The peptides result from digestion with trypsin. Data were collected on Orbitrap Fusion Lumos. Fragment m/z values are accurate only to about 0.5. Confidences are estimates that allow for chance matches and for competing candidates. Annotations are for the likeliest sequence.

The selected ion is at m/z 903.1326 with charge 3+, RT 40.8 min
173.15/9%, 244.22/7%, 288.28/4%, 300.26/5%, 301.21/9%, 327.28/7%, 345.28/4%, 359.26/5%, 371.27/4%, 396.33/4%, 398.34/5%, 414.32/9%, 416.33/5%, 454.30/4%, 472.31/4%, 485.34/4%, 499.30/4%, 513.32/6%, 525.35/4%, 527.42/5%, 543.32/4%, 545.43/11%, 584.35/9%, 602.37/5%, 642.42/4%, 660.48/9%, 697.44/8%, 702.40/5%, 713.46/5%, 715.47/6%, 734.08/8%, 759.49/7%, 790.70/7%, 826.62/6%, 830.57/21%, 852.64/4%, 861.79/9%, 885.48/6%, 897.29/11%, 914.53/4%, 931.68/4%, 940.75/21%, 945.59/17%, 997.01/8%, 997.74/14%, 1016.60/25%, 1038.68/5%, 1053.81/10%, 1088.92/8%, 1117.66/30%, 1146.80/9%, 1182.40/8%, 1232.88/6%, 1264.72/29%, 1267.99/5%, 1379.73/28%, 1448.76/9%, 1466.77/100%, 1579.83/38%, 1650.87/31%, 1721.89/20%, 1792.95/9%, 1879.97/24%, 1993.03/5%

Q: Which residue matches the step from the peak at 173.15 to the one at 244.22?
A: They sit 71.07 apart, and that matches alanine (A) (residue mass 71.04).

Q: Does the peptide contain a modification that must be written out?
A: No modifications to list.

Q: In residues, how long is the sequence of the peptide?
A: The peptide has 27 residues.

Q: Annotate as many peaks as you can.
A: {"288.28": "y2 +IR", "545.43": "y4 +EK", "660.48": "y5 +D", "759.49": "y6 +V", "830.57": "y7 +A", "945.59": "y8 +D", "1016.60": "y9 +A", "1117.66": "y10 +T", "1264.72": "y11 +F", "1379.73": "y12 +D", "1466.77": "y13 +S", "734.08": "y13^2", "1579.83": "y14 +I", "790.70": "y14^2", "1650.87": "y15 +A", "1721.89": "y16 +A", "861.79": "y16^2", "1792.95": "y17 +A", "1879.97": "y18 +S", "940.75": "y18^2", "1993.03": "y19 +I", "997.01": "y19^2", "1053.81": "y20^2 +L", "1088.92": "y21^2 +A", "1182.40": "y23^2 +AD", "1232.88": "y24^2 +T", "173.15": "b2 +TA", "244.22": "b3 +A", "345.28": "b4 +T", "602.37": "b7 +ADA", "715.47": "b8 +L", "642.42": "y5-H2O", "1448.76": "y13-H2O", "852.64": "y16-H2O^2", "931.68": "y18-H2O^2", "327.28": "b4-H2O", "513.32": "b6-H2O", "584.35": "b7-H2O", "697.44": "b8-H2O", "713.46": "b16-H2O^2", "1146.80": "y22^2 or b24^2"}

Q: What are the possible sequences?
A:
1) TAATADALISAAAISDFTADAVDEKIR: 99%